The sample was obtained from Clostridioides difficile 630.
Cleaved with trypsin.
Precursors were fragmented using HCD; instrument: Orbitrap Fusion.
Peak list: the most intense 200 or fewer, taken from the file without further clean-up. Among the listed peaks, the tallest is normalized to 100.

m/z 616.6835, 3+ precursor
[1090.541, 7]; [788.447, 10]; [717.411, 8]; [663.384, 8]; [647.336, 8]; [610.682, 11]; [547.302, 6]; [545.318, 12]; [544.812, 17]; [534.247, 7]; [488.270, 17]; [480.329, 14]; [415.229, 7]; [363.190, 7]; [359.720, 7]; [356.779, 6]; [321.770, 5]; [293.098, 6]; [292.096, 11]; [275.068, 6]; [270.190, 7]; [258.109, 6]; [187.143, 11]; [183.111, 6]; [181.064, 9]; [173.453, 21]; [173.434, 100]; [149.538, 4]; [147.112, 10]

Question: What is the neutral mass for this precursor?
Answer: 1847.029 Da = 3 × (m/z − 1.00728).

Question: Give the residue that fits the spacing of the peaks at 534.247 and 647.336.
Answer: It works out to 113.089, which fits leucine or isoleucine (L/I) (residue mass 113.084).

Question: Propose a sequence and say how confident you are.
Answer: RIPLHTQELILNSADK 0.99

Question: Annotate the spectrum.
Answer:
488.270  b8 2+
544.812  b9 2+
480.329  b4
545.318  b9 2+ 13C
610.682  p-H2O 3+
147.112  y1
647.336  y6
359.720  b6 2+
534.247  y5
270.190  b2

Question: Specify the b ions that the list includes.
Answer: b2, b4, b6, b8 and b9.

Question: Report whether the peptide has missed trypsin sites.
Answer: 1, namely after R1.